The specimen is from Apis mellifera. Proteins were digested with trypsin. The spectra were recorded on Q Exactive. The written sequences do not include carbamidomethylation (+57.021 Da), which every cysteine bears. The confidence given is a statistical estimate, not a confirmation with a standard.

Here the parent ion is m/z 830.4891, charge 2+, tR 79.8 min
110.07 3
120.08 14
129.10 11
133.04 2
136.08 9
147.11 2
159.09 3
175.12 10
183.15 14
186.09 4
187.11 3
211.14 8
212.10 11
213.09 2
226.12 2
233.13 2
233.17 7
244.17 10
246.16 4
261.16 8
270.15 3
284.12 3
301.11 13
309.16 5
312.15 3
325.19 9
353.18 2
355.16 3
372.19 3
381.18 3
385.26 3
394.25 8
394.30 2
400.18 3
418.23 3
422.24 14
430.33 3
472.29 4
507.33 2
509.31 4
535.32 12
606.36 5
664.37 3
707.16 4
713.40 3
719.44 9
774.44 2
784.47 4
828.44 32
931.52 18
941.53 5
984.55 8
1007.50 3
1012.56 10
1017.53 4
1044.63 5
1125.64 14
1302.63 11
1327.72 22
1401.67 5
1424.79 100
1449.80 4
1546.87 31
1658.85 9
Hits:
- LPPNIIAIPDVVEAAK: high
Modifications: none
Molecular formula: C77H130N18O22
Precursor mass error: +1.8 ppm
Bonds covered: 9 of 15
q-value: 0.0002
Neutral mass: 1658.964 Da
Assigned peaks: 147.11 = y1 +K; 418.23 = y4 +EAA; 828.44 = y8; 941.53 = y9 +I; 1012.56 = y10 +A; 1125.64 = y11 +I; 1546.87 = y15; 211.14 = b2 +LP; 422.24 = b4 +PN; 535.32 = b5 +I; 719.44 = b7 +IA; 129.10 = y1-H2O; 1424.79 = b14-H2O; 183.15 = a2; 507.33 = a5; 212.10 = internal-PN; 213.09 = internal-PD; 309.16 = internal-PPN; 312.15 = internal-PDV; 325.19 = internal-PNI; 509.31 = internal-PNIIA; 606.36 = internal-PPNIIA